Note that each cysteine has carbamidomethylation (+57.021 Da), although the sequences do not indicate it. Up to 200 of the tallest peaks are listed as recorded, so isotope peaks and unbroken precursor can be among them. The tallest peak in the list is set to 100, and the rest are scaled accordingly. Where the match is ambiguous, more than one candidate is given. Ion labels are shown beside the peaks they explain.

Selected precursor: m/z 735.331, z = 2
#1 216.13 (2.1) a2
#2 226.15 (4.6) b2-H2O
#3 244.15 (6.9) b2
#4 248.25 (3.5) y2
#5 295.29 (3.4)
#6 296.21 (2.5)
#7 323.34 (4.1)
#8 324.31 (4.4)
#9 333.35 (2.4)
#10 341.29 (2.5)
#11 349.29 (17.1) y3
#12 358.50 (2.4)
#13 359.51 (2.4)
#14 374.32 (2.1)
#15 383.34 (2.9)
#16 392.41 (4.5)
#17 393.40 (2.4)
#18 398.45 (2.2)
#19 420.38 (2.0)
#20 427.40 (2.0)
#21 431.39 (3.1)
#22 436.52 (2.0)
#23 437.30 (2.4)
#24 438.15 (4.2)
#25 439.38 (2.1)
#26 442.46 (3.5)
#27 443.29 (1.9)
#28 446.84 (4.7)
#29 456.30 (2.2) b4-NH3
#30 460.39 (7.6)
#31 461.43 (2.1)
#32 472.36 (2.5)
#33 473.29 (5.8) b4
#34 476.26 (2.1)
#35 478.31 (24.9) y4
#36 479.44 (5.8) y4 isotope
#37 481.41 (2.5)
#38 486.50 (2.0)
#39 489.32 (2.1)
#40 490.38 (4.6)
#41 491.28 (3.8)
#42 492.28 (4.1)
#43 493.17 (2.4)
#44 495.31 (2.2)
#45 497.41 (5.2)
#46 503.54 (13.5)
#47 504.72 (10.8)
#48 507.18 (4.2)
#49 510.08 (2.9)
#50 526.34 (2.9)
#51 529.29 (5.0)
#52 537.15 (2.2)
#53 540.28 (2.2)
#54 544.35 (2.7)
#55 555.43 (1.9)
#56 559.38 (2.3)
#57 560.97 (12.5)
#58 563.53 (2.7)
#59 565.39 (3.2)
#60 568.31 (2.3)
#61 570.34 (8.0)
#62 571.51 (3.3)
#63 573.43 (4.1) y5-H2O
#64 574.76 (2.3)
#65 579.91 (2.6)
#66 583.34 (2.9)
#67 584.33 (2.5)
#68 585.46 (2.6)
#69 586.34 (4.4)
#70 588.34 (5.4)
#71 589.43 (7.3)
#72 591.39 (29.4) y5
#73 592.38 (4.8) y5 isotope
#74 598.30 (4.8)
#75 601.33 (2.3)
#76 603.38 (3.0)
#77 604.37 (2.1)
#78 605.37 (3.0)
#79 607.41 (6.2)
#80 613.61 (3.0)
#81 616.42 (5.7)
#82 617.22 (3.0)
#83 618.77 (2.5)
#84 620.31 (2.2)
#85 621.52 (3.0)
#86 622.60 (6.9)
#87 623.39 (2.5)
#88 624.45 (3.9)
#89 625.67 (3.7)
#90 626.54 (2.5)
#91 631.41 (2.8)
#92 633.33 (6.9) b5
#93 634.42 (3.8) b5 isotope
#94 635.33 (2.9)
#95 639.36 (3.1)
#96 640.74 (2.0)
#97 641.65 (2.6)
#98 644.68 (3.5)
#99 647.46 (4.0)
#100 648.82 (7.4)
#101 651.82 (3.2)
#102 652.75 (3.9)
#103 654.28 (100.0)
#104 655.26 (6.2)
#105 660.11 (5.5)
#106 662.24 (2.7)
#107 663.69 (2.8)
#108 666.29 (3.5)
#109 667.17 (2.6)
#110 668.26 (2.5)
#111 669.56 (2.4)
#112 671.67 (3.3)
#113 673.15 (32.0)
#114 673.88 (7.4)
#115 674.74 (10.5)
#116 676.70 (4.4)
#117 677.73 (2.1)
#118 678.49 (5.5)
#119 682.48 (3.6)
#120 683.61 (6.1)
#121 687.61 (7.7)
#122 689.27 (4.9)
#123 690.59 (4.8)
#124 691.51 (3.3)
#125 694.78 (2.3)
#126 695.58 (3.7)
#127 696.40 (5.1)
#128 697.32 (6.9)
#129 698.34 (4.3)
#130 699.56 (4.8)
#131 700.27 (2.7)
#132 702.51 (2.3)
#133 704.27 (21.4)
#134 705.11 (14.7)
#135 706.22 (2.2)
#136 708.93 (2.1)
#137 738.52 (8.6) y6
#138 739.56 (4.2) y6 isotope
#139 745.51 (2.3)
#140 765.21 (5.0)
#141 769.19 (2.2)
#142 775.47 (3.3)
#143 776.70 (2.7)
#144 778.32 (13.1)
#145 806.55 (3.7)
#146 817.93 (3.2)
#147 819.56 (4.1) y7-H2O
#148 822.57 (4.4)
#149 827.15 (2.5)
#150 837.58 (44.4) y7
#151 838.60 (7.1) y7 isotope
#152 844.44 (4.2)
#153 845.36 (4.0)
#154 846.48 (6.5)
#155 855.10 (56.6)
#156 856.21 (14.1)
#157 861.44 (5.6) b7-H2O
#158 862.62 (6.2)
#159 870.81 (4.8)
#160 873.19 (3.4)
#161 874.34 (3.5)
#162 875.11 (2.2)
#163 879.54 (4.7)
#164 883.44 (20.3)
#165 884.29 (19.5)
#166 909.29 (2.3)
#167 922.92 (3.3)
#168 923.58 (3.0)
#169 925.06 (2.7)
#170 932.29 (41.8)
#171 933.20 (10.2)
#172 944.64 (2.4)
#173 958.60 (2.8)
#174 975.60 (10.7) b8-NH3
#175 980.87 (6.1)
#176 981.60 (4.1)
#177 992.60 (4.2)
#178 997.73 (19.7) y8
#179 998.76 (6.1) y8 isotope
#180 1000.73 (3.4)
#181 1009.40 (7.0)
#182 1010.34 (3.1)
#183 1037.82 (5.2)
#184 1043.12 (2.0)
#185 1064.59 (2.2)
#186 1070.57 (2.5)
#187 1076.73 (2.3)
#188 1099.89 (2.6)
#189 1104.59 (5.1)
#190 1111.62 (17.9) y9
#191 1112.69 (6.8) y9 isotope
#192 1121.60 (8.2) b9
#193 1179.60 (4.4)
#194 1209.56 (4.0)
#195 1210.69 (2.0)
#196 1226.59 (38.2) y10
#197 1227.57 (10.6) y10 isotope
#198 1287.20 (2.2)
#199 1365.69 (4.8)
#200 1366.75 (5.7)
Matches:
#1 NEDNCVFLETTK: 99%
Modified residues: only the fixed ones | Elemental formula: C61H96N16O24S | Calculated mass: 1468.6504 Da | Cleavages seen: 9 of 11 | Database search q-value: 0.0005 | Protein's organism: Drosophila melanogaster | Observed mass: 1468.647 Da

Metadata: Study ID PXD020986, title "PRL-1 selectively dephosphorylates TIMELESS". This sample is of Drosophila melanogaster origin. Recorded for this sample: strain: S2; material: cells, immunoprecipitated gel band. Proteins were cut into peptides with trypsin. The peptide ions were fragmented by CID; the mass spectrometer was LTQ Orbitrap Elite. Expect fragment mass errors of up to 0.5 m/z.